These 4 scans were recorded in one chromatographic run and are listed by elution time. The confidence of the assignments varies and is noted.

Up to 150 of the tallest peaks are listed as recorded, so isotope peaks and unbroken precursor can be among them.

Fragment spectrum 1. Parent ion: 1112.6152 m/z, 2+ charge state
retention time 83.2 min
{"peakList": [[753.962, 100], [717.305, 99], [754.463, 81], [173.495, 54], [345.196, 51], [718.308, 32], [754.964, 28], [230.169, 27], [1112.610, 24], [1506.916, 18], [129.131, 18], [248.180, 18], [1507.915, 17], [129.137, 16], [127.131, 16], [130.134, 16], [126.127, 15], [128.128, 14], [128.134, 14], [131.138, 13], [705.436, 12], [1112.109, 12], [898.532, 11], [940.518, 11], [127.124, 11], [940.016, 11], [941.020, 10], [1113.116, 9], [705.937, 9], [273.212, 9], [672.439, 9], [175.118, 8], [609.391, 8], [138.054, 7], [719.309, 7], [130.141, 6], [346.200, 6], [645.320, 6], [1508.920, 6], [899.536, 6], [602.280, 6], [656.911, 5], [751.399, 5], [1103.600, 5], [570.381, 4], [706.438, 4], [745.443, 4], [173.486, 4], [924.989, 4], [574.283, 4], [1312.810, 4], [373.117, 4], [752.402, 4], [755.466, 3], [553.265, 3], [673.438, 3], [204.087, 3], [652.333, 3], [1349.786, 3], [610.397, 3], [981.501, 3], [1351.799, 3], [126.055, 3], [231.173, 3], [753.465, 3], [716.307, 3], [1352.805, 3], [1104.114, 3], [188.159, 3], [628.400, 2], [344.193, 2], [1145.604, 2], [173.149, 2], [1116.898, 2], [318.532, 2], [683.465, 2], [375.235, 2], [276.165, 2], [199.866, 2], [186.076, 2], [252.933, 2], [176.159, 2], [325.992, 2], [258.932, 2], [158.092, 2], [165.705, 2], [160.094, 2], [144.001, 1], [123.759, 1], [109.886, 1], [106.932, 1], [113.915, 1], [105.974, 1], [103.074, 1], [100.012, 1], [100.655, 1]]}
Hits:
  (tmt)-DPC(cam)DPPGK(tmt)PEAIIVTR at M+1 99%
Calculated monoisotopic mass: 2222.2135 Da; Bond coverage: 11 of 15; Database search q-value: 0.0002
Identified fragments: 753.96 is y12^2+, 717.31 is b4, 754.46 is y12^2+ 13C, 345.20 is b1, 718.31 is b4 13C, 754.96 is y12^2+ 13C2, 230.17 is cleaved tag, 1112.61 is p^2+ 13C, 1506.92 is y12, 129.13 is tag reporter, 1507.92 is y12 13C, 129.14 is tag reporter, 127.13 is tag reporter, 130.13 is tag reporter, 126.13 is tag reporter, 128.13 is tag reporter, 128.13 is tag reporter, 131.14 is tag reporter, 705.44 is y11^2+, 1112.11 is p^2+, 898.53 is y8, 940.52 is y15^2+ 13C, 127.12 is tag reporter, 940.02 is y15^2+, 941.02 is y15^2+ 13C2, 1113.12 is p^2+ 13C2, 705.94 is y11^2+ 13C, 672.44 is y6, 175.12 is y1, 609.39 is int PPGK(tmt), 719.31 is b4 13C2, 130.14 is tag reporter, 346.20 is b1 13C, 1508.92 is y12 13C2, 899.54 is y8 13C, 602.28 is b3, 656.91 is y10^2+, 1103.60 is p-NH3^2+, 706.44 is int PPGK(tmt)P, 745.44 is y12-NH3^2+, 924.99 is b13^2+, 574.28 is a3, 1312.81 is y10, 373.12 is int PC(cam)D, 755.47 is y12^2+ 13C3, 673.44 is y6 13C, 610.40 is int PPGK(tmt) 13C, 231.17 is cleaved tag 13C, 628.40 is y9^2+, 375.24 is y3, 276.17 is y2, 158.09 is y1-NH3

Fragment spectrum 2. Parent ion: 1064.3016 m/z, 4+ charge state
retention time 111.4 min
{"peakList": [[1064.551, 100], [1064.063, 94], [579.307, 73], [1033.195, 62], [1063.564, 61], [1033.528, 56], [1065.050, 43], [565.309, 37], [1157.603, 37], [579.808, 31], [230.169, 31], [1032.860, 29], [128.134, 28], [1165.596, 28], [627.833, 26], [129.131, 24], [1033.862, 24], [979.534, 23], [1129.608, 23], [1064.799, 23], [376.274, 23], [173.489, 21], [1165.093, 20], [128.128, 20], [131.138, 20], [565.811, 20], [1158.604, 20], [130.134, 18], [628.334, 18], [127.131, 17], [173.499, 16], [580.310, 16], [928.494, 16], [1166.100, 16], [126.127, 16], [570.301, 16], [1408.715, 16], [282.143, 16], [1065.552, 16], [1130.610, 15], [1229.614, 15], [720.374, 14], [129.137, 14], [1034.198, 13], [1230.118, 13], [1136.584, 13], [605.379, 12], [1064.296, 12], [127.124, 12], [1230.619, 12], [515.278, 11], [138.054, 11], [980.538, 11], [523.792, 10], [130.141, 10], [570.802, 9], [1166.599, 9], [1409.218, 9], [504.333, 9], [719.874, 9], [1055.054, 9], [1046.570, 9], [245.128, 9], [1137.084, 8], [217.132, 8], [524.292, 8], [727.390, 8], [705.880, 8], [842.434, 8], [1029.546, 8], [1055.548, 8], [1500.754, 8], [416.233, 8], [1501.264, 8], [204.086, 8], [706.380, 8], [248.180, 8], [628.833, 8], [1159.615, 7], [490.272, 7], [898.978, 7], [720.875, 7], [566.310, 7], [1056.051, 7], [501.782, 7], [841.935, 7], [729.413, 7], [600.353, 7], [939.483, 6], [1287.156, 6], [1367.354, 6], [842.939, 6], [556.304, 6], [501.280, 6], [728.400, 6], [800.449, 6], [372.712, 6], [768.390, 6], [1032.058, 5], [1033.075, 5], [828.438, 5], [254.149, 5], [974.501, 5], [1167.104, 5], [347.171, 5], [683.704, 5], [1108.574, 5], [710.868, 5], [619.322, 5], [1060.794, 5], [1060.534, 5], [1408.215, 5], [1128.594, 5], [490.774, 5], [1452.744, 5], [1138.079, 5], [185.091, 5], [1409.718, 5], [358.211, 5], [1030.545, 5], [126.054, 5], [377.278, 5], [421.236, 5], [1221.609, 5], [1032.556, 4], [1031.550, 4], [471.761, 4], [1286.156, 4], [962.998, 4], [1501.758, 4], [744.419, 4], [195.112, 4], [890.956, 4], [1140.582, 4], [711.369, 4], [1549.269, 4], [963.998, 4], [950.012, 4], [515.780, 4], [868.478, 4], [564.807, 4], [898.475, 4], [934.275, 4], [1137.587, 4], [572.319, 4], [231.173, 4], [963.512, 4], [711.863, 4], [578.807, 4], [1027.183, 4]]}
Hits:
  (tmt)-GRETAPTSQPPSPFLEGPVQSLRPEQEEPGGYTQK(tmt) at M+1 98%
Calculated monoisotopic mass: 4252.1806 Da; Bond coverage: 18 of 34; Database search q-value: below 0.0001
Identified fragments: 579.31 is b9^2+, 1033.20 is y26^3+ 13C, 1033.53 is y26^3+ 13C2, 1157.60 is b9, 579.81 is b9^2+ 13C, 230.17 is cleaved tag, 1032.86 is y26^3+, 128.13 is tag reporter, 1165.60 is y19^2+ 13C, 627.83 is b10^2+, 129.13 is tag reporter, 1033.86 is y26^3+ 13C3, 979.53 is y7, 1129.61 is a9, 376.27 is y1, 1165.09 is y19^2+, 128.13 is tag reporter, 131.14 is tag reporter, 1158.60 is b9 13C, 130.13 is tag reporter, 628.33 is b10^2+ 13C, 127.13 is tag reporter, 580.31 is b9^2+ 13C2, 1166.10 is y19^2+ 13C2, 126.13 is tag reporter, 570.30 is b9-H2O^2+, 1408.72 is y23^2+ 13C, 282.14 is int PPS, 1130.61 is a9 13C, 1229.61 is y20^2+, 720.37 is b12^2+ 13C, 129.14 is tag reporter, 1230.12 is y20^2+ 13C, 1136.58 is y18^2+, 605.38 is y3, 127.12 is tag reporter, 1230.62 is y20^2+ 13C2, 515.28 is b8^2+, 980.54 is y7 13C, 130.14 is tag reporter, 570.80 is b9-H2O^2+ 13C, 1166.60 is y19^2+ 13C3, 1409.22 is y23^2+ 13C2, 504.33 is y2, 719.87 is b12^2+, 245.13 is int PF, 1137.08 is y18^2+ 13C, 217.13 is int PF-CO, 727.39 is b5-NH3, 842.43 is b14^2+ 13C, 1029.55 is b8, 628.83 is b10^2+ 13C2, 1159.62 is b9 13C2, 490.27 is y7^2+, 898.98 is b15^2+ 13C, 720.88 is b12^2+ 13C2, 841.94 is b14^2+, 842.94 is b14^2+ 13C2, 372.71 is b5^2+, 254.15 is int GPV, 974.50 is y15^2+, 1108.57 is y8, 710.87 is b12-H2O^2+, 1408.22 is y23^2+, 490.77 is y7^2+ 13C, 185.09 is int PS, 1409.72 is y23^2+ 13C3, 358.21 is int PFL, 1030.55 is b8 13C, 377.28 is y1 13C, 421.24 is b6^2+, 1032.56 is b8 13C3, 1031.55 is b8 13C2, 471.76 is b7^2+, 1286.16 is y21^2+, 963.00 is b16^2+, 744.42 is b5, 195.11 is int PP, 1140.58 is b9-NH3, 711.37 is b12-H2O^2+ 13C, 515.78 is b8^2+ 13C, 898.48 is b15^2+, 1137.59 is y18^2+ 13C2, 231.17 is cleaved tag 13C, 963.51 is b25^3+

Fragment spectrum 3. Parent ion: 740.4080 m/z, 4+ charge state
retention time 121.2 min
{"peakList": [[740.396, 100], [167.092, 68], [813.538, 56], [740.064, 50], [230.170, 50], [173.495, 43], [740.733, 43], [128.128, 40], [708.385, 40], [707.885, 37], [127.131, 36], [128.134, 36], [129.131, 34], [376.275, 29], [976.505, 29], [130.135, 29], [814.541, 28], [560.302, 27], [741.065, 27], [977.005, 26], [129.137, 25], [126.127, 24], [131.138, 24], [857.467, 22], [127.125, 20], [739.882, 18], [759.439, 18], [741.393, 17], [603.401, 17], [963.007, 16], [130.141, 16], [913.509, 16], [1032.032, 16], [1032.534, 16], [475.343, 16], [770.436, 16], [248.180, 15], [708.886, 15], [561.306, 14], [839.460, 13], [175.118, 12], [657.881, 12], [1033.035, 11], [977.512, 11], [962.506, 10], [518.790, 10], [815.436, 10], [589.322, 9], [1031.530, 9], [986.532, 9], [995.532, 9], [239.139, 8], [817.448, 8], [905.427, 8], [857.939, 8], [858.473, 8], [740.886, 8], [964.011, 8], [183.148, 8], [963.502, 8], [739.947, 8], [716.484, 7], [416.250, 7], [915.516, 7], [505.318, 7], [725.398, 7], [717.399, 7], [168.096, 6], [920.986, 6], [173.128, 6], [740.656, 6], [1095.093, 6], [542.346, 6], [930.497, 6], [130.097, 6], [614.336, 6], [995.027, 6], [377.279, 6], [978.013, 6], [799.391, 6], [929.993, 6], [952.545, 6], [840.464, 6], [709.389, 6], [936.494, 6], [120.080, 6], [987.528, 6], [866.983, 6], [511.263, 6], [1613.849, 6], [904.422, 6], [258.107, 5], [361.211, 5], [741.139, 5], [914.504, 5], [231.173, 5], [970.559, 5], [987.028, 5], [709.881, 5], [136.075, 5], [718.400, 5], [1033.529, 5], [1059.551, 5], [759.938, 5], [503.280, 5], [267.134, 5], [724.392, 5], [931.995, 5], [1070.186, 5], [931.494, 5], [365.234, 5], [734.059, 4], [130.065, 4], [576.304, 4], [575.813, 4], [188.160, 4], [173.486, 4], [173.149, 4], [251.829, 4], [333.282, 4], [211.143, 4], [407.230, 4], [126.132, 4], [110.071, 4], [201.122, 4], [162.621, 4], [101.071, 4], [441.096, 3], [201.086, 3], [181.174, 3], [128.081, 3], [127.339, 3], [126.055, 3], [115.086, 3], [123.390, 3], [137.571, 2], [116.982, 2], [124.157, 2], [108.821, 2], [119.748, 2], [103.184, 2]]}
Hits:
  (tmt)-WSGPLSLQEVDERPQH(cam)PLQVK(tmt) 75%
  something unlisted 25%
Identified fragments: 813.54 is y5, 230.17 is cleaved tag, 128.13 is tag reporter, 127.13 is tag reporter, 128.13 is tag reporter, 129.13 is tag reporter, 376.28 is y1, 976.51 is b15^2+, 130.14 is tag reporter, 814.54 is y5 13C, 560.30 is b3, 977.01 is b15^2+ 13C, 129.14 is tag reporter, 126.13 is tag reporter, 131.14 is tag reporter, 857.47 is b6, 127.13 is tag reporter, 759.44 is y10^2+, 603.40 is y3, 130.14 is tag reporter, 475.34 is y2, 770.44 is b5, 561.31 is b3 13C, 839.46 is b6-H2O, 977.51 is b15^2+ 13C2, 986.53 is y14-NH3^2+, 995.53 is y14^2+ 13C, 858.47 is b6 13C, 716.48 is y4, 416.25 is b1, 1095.09 is y16^2+, 995.03 is y14^2+, 377.28 is y1 13C, 978.01 is b15^2+ 13C3, 952.55 is b7-H2O, 840.46 is b6-H2O 13C, 987.53 is y14-NH3^2+ 13C2, 511.26 is int ERPQ, 231.17 is cleaved tag 13C, 970.56 is b7, 987.03 is y14-NH3^2+ 13C, 759.94 is y10^2+ 13C, 503.28 is b2, 126.13 is tag reporter, 110.07 is Imm-H, 101.07 is Imm-Q

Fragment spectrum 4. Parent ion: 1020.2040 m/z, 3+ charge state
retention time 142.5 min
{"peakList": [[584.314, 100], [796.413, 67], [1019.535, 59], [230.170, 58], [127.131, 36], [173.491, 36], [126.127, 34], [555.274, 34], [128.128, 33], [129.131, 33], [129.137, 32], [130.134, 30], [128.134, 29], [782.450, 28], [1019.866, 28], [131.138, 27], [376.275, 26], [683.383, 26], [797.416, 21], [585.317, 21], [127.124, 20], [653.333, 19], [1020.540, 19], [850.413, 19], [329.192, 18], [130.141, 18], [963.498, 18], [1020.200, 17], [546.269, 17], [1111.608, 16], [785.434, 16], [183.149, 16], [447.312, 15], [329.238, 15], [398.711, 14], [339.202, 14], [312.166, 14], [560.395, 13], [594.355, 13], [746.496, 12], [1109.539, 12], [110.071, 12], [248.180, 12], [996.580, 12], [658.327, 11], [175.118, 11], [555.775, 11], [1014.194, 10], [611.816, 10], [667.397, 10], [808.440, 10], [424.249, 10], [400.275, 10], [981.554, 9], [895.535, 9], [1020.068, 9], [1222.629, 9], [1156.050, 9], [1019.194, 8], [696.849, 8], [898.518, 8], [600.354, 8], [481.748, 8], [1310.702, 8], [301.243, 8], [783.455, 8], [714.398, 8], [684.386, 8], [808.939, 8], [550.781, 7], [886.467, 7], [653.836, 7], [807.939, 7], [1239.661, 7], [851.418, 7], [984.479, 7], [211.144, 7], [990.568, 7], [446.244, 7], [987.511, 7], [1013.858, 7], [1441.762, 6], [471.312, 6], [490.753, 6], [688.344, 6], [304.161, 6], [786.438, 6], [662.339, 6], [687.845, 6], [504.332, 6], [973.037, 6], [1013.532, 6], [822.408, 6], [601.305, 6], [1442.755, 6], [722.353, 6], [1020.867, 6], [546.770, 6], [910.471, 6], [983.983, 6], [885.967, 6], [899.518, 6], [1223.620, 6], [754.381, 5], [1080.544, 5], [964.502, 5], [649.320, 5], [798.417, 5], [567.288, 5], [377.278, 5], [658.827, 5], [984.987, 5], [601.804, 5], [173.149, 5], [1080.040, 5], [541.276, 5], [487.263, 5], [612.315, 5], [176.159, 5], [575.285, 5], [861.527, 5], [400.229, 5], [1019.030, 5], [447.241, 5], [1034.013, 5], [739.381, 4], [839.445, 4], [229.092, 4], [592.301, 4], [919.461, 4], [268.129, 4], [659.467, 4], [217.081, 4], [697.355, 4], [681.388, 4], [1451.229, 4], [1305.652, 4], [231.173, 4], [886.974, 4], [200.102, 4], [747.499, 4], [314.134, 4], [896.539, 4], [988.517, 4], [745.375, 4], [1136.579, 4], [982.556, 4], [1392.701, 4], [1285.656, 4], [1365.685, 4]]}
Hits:
  (tmt)-H(cam)GLSDPSEITSPIQAQDTIVVPSAPGR 75%
  something unlisted 25%
Identified fragments: 584.31 is y6, 796.41 is b5, 230.17 is cleaved tag, 127.13 is tag reporter, 126.13 is tag reporter, 555.27 is b8^2+, 128.13 is tag reporter, 129.13 is tag reporter, 129.14 is tag reporter, 130.13 is tag reporter, 128.13 is tag reporter, 782.45 is y8, 131.14 is tag reporter, 683.38 is y7, 797.42 is b5 13C, 585.32 is y6 13C, 127.12 is tag reporter, 653.33 is b10-H2O^2+, 1020.54 is p^3+ 13C, 329.19 is y3, 130.14 is tag reporter, 1020.20 is p^3+, 546.27 is b8-H2O^2+, 1111.61 is y11, 183.15 is int PI-CO, 398.71 is b5^2+, 339.20 is int PIQ, 312.17 is y3-NH3, 594.36 is b3, 1109.54 is b8, 110.07 is Imm-H, 996.58 is y10, 175.12 is y1, 555.78 is b8^2+ 13C, 611.82 is b9^2+, 424.25 is b1, 895.54 is y9, 1222.63 is b9, 696.85 is b11-H2O^2+, 481.75 is b7-H2O^2+, 1310.70 is y13, 783.46 is y8 13C, 684.39 is y7 13C, 653.84 is b10-H2O^2+ 13C, 1239.66 is y12, 211.14 is int PI, 490.75 is b7^2+, 662.34 is b10^2+, 1020.87 is p^3+ 13C2, 546.77 is b8-H2O^2+ 13C, 910.47 is b15^2+, 754.38 is b12^2+, 798.42 is b5 13C2, 567.29 is y6-NH3, 487.26 is y5, 612.32 is b9^2+ 13C, 400.23 is y4, 447.24 is b6^2+, 217.08 is int SE, 697.36 is b11-H2O^2+ 13C, 681.39 is b4, 1305.65 is b10-H2O, 231.17 is cleaved tag 13C, 200.10 is int QA, 314.13 is int PSE, 896.54 is y9 13C, 745.38 is b12-H2O^2+, 1392.70 is b11-H2O

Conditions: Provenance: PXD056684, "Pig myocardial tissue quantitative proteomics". In terms of species, the sample is from Sus scrofa domesticus. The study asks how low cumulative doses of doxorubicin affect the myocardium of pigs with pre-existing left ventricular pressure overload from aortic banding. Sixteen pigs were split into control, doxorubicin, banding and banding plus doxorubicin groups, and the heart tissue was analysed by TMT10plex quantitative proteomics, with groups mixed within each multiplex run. Sample details: strain: Large White; material: myocardial tissue. The digest was prepared with trypsin. The fragmentation method was HCD, and the measurements were made on Orbitrap Fusion.